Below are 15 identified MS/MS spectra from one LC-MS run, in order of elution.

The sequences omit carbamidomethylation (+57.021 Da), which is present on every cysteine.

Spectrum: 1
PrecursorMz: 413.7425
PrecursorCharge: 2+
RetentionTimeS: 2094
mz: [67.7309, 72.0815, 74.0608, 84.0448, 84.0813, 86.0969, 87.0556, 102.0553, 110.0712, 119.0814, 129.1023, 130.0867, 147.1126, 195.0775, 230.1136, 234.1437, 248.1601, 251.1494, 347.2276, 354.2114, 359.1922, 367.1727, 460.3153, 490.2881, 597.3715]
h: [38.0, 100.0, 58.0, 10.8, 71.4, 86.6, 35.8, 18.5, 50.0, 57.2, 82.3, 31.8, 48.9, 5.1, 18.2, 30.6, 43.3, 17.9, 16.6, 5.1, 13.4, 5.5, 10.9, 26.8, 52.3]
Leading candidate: TQHLLSK
Estimated probability: 0.99
Fragment ions: 147.1126 = y1; 234.1437 = y2; 347.2276 = y3; 460.3153 = y4; 597.3715 = y5; 230.1136 = b2; 367.1727 = b3; 129.1023 = y1-H2O; 130.0867 = y1-NH3; 354.2114 = y6-H2O(2+); 74.0608 = a1; 251.1494 = HL internal; 84.0448 = immonium Q-NH3; 84.0813 = immonium K-NH3; 86.0969 = immonium L/I; 110.0712 = immonium H

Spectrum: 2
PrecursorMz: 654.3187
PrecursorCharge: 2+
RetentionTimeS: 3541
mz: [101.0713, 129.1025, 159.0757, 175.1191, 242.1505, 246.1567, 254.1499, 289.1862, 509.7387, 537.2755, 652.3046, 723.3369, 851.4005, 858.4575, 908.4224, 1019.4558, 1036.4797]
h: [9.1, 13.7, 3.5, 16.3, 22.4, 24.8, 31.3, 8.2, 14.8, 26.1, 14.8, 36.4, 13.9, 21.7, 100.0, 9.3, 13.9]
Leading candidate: ASLQGQADAQYR
Estimated probability: 0.99
Fragment ions: 175.1191 = y1; 537.2755 = y4; 652.3046 = y5; 723.3369 = y6; 851.4005 = y7; 908.4224 = y8; 1036.4797 = y9; 159.0757 = b2; 1019.4558 = y9-NH3; 509.7387 = y9-H2O(2+); 254.1499 = b3-H2O; 242.1505 = LQ internal; 101.0713 = immonium Q

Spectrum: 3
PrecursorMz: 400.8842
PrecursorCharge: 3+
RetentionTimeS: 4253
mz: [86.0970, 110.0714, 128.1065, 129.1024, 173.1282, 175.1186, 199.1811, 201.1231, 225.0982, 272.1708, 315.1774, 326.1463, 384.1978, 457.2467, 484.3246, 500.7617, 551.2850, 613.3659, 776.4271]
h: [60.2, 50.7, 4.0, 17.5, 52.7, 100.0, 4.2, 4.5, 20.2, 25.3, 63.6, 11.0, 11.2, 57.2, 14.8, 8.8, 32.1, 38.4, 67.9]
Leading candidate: VTSHYEVIPR
Estimated probability: 0.99
Fragment ions: 175.1186 = y1; 272.1708 = y2; 484.3246 = y4; 613.3659 = y5; 776.4271 = y6; 457.2467 = y7(2+); 500.7617 = y8(2+); 551.2850 = y9(2+); 201.1231 = b2; 173.1282 = a2; 225.0982 = SH internal; 326.1463 = TSH internal; 86.0970 = immonium L/I; 110.0714 = immonium H

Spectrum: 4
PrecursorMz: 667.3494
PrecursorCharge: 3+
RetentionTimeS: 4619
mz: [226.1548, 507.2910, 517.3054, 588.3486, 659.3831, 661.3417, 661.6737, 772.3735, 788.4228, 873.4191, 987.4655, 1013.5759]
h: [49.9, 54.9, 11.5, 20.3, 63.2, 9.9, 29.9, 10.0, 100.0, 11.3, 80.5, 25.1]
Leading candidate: NRELMGATNPKEAAAGTIR
Estimated probability: 0.90
Fragment ions: 517.3054 = y5; 588.3486 = y6; 659.3831 = y7; 788.4228 = y8; 1013.5759 = y10; 507.2910 = y10(2+); 772.3735 = b7; 873.4191 = b8; 987.4655 = b9; 661.3417 = precursor-H2O(3+); 661.6737 = precursor-NH3(3+); 226.1548 = PK internal

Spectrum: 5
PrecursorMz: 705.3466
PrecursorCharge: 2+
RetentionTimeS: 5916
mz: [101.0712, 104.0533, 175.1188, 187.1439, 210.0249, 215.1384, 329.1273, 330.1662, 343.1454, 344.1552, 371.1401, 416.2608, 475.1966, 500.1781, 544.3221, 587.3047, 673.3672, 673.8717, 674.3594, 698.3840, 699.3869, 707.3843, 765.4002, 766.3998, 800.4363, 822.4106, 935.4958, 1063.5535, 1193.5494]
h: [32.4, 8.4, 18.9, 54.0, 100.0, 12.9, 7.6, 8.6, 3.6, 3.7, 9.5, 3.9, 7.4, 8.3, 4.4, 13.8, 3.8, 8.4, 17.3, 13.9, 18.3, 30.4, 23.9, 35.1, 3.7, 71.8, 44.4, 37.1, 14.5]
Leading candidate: MSQQIDYQLQR
Estimated probability: 0.99
Fragment ions: 175.1188 = y1; 416.2608 = y3; 544.3221 = y4; 707.3843 = y5; 822.4106 = y6; 935.4958 = y7; 1063.5535 = y8; 475.1966 = b4; 587.3047 = y9-H2O(2+); 329.1273 = b3-H2O; 344.1552 = SQQ internal; 101.0712 = immonium Q; 104.0533 = immonium M

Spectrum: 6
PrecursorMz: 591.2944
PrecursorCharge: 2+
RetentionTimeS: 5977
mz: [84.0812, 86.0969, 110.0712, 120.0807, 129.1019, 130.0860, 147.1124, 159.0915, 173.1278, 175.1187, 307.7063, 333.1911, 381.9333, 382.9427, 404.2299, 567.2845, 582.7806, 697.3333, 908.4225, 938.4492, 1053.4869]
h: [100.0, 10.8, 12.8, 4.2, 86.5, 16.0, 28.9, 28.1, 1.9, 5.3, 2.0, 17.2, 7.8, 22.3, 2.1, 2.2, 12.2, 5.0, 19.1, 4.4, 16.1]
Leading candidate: KDEIEYAWK
Estimated probability: 0.99
Fragment ions: 147.1124 = y1; 333.1911 = y2; 404.2299 = y3; 567.2845 = y4; 938.4492 = y7; 1053.4869 = y8; 129.1019 = y1-H2O; 130.0860 = y1-NH3; 582.7806 = precursor-NH3(2+); 84.0812 = immonium K-NH3; 86.0969 = immonium L/I; 159.0915 = immonium W

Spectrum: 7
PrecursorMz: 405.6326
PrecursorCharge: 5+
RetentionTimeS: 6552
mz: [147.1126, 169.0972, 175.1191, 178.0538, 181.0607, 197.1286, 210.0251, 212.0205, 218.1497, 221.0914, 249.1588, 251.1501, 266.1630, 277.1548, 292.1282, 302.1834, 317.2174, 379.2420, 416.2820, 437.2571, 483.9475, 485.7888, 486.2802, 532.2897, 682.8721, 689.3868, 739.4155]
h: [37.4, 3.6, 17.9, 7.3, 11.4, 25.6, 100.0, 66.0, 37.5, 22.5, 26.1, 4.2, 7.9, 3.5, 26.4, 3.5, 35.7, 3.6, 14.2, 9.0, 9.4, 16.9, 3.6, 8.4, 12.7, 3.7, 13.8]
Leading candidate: AGIVHRLDKDTTGLMVVAK
Estimated probability: 0.90
Fragment ions: 147.1126 = y1; 218.1497 = y2; 317.2174 = y3; 416.2820 = y4; 682.8721 = b13(2+); 739.4155 = b14(2+)

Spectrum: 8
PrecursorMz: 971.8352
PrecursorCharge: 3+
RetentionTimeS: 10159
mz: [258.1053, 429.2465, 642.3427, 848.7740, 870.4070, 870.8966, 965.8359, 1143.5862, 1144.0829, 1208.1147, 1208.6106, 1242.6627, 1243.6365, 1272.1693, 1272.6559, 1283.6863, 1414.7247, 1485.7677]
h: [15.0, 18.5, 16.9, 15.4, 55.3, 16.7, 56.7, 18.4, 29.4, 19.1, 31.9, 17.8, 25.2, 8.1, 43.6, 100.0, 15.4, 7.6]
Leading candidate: EAGIKEGTEITLWAMPVQRPYNPNAK
Estimated probability: 0.90
Fragment ions: 429.2465 = y4; 1283.6863 = y11; 642.3427 = y11(2+); 1414.7247 = y12; 1485.7677 = y13; 1143.5862 = y20(2+); 1208.1147 = y21(2+); 1272.1693 = y22(2+); 258.1053 = b3; 1242.6627 = b12; 965.8359 = precursor-H2O(3+); 1144.0829 = y20(2+) M+1; 1208.6106 = y21(2+) M+1

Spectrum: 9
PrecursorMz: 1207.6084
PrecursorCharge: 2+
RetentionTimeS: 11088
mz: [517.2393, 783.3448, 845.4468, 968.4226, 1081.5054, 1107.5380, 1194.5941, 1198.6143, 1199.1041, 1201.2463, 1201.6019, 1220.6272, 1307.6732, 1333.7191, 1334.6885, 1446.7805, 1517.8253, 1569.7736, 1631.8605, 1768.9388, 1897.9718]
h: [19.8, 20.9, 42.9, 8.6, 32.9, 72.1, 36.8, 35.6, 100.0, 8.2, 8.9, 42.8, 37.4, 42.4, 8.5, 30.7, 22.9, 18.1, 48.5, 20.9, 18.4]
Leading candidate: KLCDEHNALLIFDEVQTGVGR
Estimated probability: 0.90
Fragment ions: 845.4468 = y8; 1107.5380 = y10; 1220.6272 = y11; 1333.7191 = y12; 1446.7805 = y13; 1517.8253 = y14; 1631.8605 = y15; 1768.9388 = y16; 1897.9718 = y17; 517.2393 = b4; 783.3448 = b6; 968.4226 = b8; 1081.5054 = b9; 1194.5941 = b10; 1307.6732 = b11; 1569.7736 = b13; 1198.6143 = precursor-H2O(2+); 1199.1041 = precursor-NH3(2+)

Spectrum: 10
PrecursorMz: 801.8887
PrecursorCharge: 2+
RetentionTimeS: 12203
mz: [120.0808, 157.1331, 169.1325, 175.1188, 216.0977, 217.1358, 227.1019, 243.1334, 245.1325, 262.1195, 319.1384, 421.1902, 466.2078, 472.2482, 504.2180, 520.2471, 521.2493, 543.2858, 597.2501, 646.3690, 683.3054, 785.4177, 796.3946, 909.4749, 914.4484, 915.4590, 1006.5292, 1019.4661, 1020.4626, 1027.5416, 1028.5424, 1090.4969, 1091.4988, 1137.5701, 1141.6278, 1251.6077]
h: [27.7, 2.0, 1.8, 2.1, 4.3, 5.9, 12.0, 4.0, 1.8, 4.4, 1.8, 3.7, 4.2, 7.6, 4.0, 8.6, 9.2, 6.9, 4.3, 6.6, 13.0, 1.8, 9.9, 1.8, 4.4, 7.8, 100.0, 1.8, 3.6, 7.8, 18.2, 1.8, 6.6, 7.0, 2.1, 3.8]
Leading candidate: FGFNMPILYSGNSR
Estimated probability: 0.98
Fragment ions: 175.1188 = y1; 520.2471 = y5; 683.3054 = y6; 796.3946 = y7; 909.4749 = y8; 1006.5292 = y9; 1137.5701 = y10; 1251.6077 = y11; 466.2078 = b4; 597.2501 = b5; 262.1195 = FN internal; 319.1384 = GFN internal; 120.0808 = immonium F

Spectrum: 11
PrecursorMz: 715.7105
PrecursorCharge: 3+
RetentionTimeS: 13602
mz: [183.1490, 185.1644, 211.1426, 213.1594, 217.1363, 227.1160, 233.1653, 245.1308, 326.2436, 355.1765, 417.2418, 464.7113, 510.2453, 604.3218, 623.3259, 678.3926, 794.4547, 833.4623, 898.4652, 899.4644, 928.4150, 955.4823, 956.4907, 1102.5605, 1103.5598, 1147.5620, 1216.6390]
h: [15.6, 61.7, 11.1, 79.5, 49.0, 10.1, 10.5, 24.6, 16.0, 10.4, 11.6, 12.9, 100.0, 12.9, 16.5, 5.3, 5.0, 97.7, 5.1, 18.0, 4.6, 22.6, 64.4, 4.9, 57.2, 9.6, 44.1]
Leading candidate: MIEGSPQNAVTAIPILPWAH
Estimated probability: 0.90
Fragment ions: 227.1160 = y2; 510.2453 = y4; 623.3259 = y5; 833.4623 = y7; 417.2418 = y7(2+); 245.1308 = b2; 928.4150 = b9; 217.1363 = a2; 183.1490 = IP-CO internal; 211.1426 = IP internal; 355.1765 = PWA internal; 678.3926 = PILPWA internal

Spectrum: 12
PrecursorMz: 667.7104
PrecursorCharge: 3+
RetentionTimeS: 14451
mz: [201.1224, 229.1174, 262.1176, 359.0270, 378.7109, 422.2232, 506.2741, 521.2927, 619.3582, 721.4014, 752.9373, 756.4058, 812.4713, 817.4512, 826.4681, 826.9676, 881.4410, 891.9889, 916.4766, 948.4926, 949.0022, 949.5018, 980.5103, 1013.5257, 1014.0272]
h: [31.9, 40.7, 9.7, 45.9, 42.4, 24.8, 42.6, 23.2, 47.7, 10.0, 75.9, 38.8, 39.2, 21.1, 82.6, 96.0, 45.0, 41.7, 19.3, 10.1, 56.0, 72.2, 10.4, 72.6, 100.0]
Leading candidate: IDLTTKEFALLHLLMSR
Estimated probability: 0.90
Fragment ions: 506.2741 = y4; 619.3582 = y5; 756.4058 = y6; 378.7109 = y6(2+); 229.1174 = b2; 948.4926 = b8; 201.1224 = a2

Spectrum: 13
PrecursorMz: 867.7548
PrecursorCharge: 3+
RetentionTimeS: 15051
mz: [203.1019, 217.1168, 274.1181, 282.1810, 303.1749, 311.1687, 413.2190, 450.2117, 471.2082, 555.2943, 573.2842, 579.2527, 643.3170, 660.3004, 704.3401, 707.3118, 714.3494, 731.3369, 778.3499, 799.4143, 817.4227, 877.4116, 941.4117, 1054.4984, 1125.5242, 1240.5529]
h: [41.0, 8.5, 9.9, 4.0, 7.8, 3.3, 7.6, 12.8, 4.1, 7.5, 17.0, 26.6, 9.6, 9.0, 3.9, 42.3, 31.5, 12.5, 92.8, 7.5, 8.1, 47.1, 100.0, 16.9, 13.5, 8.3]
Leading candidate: GSFPALMLSPVNFDALYAQEM(ox)QR
Estimated probability: 0.99
Fragment ions: 303.1749 = y2; 450.2117 = y3; 579.2527 = y4; 707.3118 = y5; 778.3499 = y6; 941.4117 = y7; 471.2082 = y7(2+); 1054.4984 = y8; 1125.5242 = y9; 1240.5529 = y10; 704.3401 = b7; 817.4227 = b8; 643.3170 = y5-CH4SO; 714.3494 = y6-CH4SO; 877.4116 = y7-CH4SO; 274.1181 = b3-H2O; 555.2943 = b6-H2O; 799.4143 = b8-H2O; 282.1810 = PAL internal; 311.1687 = PVN internal; 413.2190 = PALM internal

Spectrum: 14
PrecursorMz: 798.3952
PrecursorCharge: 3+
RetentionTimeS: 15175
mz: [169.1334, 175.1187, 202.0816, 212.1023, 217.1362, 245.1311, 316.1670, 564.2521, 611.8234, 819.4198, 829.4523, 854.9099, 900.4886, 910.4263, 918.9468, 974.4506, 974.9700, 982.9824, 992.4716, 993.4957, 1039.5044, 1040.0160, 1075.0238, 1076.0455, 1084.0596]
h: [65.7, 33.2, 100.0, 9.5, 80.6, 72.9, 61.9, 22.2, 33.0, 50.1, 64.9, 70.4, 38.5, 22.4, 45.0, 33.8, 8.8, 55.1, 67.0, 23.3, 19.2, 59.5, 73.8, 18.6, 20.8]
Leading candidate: LMALQQAWNDFGNEMISLRR
Estimated probability: 0.90
Fragment ions: 175.1187 = y1; 611.8234 = y10(2+); 854.9099 = y14(2+); 918.9468 = y15(2+); 982.9824 = y16(2+); 1039.5044 = y17(2+); 1075.0238 = y18(2+); 245.1311 = b2; 316.1670 = b3; 910.4263 = y15-NH3(2+); 974.4506 = y16-NH3(2+); 217.1362 = a2

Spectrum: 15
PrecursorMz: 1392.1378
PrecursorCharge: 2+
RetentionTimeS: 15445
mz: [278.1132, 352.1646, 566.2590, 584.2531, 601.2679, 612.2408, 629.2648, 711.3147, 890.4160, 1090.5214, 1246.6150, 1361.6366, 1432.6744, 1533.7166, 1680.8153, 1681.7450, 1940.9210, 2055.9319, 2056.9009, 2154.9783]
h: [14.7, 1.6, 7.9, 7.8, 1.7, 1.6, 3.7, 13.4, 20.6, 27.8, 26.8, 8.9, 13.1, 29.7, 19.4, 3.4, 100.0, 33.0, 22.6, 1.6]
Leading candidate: YNFGFVDPYFTADGVSLGYNAFYR
Estimated probability: 0.90
Fragment ions: 890.4160 = y7; 1090.5214 = y9; 1246.6150 = y11; 1361.6366 = y12; 1432.6744 = y13; 1533.7166 = y14; 1680.8153 = y15; 1940.9210 = y17; 2055.9319 = y18; 2154.9783 = y19; 278.1132 = b2; 629.2648 = b5; 612.2408 = b5-NH3; 711.3147 = b6-NH3; 352.1646 = FGF internal

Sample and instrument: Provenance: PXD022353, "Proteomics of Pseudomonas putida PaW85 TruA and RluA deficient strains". Sample from Pseudomonas putida KT2440. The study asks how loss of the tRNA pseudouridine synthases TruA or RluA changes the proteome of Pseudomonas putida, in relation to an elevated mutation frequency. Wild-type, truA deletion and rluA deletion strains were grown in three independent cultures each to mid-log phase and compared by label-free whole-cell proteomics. The sample: strain: PaW85 (KT2440 isogenic); material: whole cells; genotype: truA deletion; medium: M9 glucose + casamino acids; time: mid-log phase. The proteins had been digested by trypsin. Instrument: LTQ Orbitrap XL.